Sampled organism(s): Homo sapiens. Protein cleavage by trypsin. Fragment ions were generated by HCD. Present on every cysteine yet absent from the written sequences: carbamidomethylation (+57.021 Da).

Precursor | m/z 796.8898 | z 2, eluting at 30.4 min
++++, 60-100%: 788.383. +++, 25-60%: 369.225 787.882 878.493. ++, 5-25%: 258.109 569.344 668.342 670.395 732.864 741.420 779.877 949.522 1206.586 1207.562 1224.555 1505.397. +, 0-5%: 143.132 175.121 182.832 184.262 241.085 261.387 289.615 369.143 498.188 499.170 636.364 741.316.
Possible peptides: {"QEEEQAHATSLPPR": "secure"}
Mods: none
Monoisotopic mass: 1591.7590 Da
Precursor error: +3.8 ppm
Explained intensity: 86%
Protein: Oxysterols receptor LXR-alpha (NR1H3, Q13133)
Position in protein: 182-195
Organism: Homo sapiens
Observed mass: 1591.765 Da
Order taken from the database: E3-Q5, S10-L11
Identified fragments: y(1) 175.121, b(2)-17 241.085, b(2) 258.109, b(3)-18 369.143, y(3) 369.225, b(4)-18 498.188, b(4)-17 499.170, y(5) 569.344, y(12)(2+) 668.342, y(6) 670.395, y(13)(2+) 732.864, y(7) 741.420, precursor-18(2+) 787.882, precursor-17(2+) 788.383, y(8) 878.493, y(9) 949.522, b(11) 1224.555